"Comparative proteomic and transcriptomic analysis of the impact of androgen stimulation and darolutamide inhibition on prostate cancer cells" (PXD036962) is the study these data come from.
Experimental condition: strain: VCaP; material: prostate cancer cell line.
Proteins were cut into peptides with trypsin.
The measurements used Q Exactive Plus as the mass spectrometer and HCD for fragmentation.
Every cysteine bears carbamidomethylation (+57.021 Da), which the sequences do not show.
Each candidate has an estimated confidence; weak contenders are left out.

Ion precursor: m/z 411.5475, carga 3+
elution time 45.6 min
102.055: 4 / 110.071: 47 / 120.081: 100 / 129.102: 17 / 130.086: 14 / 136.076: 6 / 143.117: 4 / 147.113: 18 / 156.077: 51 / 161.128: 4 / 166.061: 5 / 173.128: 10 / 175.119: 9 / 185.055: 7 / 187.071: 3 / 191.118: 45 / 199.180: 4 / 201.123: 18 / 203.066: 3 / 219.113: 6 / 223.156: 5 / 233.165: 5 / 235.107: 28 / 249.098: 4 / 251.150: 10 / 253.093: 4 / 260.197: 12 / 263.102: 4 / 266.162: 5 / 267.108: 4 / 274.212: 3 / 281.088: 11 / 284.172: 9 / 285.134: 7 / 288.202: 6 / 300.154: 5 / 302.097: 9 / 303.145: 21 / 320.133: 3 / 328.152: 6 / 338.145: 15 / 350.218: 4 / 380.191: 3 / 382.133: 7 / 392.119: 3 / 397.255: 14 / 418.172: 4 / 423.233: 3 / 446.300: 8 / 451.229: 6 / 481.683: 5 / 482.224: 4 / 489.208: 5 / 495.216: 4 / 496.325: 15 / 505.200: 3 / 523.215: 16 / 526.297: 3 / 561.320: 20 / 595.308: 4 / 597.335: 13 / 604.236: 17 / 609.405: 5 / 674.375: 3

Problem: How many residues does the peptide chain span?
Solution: Residues: 10.

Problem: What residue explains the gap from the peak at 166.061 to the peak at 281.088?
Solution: That is a gap of 115.027, so it matches aspartate (D) (residue mass 115.027).

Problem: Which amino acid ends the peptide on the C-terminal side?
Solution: It is lysine (K).

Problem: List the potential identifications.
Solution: {"[+27.9949]-HDELLAEHIK": "probable"}

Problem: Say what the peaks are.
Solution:
147.113,y1
260.197,y2
397.255,y3
526.297,y4
597.335,y5
166.061,b1
281.088,b2
523.215,b4
129.102,y1-H2O
130.086,y1-NH3
392.119,b3-H2O
505.200,b4-H2O
253.093,a2
382.133,a3
495.216,a4
320.133,int(AEH-H2O)
338.145,int(AEH)
380.191,int(EHI)
451.229,int(LAEH)
102.055,immonium E
110.071,immonium H

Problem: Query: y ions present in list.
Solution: y1, y2, y3, y4 and y5.

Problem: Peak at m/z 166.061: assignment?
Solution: That peak, m/z 166.061, is b1: the first residue (H), charge 1+.

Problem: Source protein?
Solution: Integrator complex subunit 3 (INTS3, Q68E01), residues 884 to 893.